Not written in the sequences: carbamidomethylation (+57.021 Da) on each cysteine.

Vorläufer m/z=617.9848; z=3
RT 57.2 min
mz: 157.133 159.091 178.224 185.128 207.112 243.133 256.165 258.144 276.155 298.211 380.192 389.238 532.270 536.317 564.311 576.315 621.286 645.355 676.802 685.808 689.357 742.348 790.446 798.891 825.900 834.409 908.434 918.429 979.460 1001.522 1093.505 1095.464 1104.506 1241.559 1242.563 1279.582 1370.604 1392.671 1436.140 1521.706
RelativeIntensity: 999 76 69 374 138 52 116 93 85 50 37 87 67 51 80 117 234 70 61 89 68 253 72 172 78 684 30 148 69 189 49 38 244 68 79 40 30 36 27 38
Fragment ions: y2 = 276.155; y3 = 389.238; y5 = 689.357; y7 = 918.429; y8 = 1104.506; y9 = 1241.559; y9²⁺ = 621.286; y10 = 1370.604; y10²⁺ = 685.808; y11²⁺ = 742.348; y12²⁺ = 798.891; y13²⁺ = 834.409; b2 = 185.128; b3 = 256.165; y2-H2O = 258.144; y10-H2O²⁺ = 676.802; y13-NH3²⁺ = 825.900; a2 = 157.133; internal LE = 243.133; internal IAI = 298.211; internal LEH = 380.192; imm. W = 159.091; y9+i = 1242.563
Rank 1: AIAILEHWNDNWLEK (99%)
Modifications: none | Formula: C86H126N22O24 | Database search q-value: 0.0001 | Precursor neutral mass: 1850.933 Da | Residues the ladder does not order: A1-I2, N9-D10, N11-W12, E14-K15

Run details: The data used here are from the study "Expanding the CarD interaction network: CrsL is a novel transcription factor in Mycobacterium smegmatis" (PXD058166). Sample species: Mycolicibacterium smegmatis. Conditions of this sample: material: cells; genotype: ApeB-FLAG; treatment: anhydrotetracycline induction; dose: 10 ng/mL anhydrotetracycline; time: stationary phase (24 h); medium: Middlebrook 7H9 with 0.2% glycerol and 0.05% Tween 80; extract: anti-FLAG immunoprecipitation eluate. Proteins were digested with trypsin. The instrument in this experiment was Orbitrap Fusion Lumos; ions were fragmented by HCD.